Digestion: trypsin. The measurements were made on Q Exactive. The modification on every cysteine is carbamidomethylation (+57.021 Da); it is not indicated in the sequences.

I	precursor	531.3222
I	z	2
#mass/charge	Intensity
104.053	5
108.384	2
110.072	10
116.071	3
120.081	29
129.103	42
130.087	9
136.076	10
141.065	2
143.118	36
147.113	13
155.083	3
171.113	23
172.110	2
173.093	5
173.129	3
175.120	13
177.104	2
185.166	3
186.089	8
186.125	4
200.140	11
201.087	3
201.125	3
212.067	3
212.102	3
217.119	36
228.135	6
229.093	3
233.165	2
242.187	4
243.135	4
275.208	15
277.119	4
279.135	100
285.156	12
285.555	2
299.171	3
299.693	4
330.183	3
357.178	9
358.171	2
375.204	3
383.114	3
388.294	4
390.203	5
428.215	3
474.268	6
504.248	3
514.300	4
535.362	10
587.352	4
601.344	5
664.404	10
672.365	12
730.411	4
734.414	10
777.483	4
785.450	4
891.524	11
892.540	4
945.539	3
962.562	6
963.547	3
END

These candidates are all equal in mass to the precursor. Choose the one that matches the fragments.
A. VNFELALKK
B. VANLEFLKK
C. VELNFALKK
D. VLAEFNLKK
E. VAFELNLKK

Best fit: B
Matched b and y fragment ions: 4 for A, 10 for B, 4 for C, 4 for D and 6 for E.

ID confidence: 0.99
Assigned peaks: 129.103 [y1-H2O], 143.118 [a2], 120.081 [imm(F)], 171.113 [b2], 275.208 [y2], 147.113 [y1], 285.156 [b3], 891.524 [y7], 535.362 [y4], 664.404 [y5], 130.087 [y1-NH3], 357.178 [int NLE], 962.562 [y8], 390.203 [int LEF], 777.483 [y6], 388.294 [y3], 504.248 [int NLEF], 299.171 [int ANL], 428.215 [int ANLE], 945.539 [y8-NH3]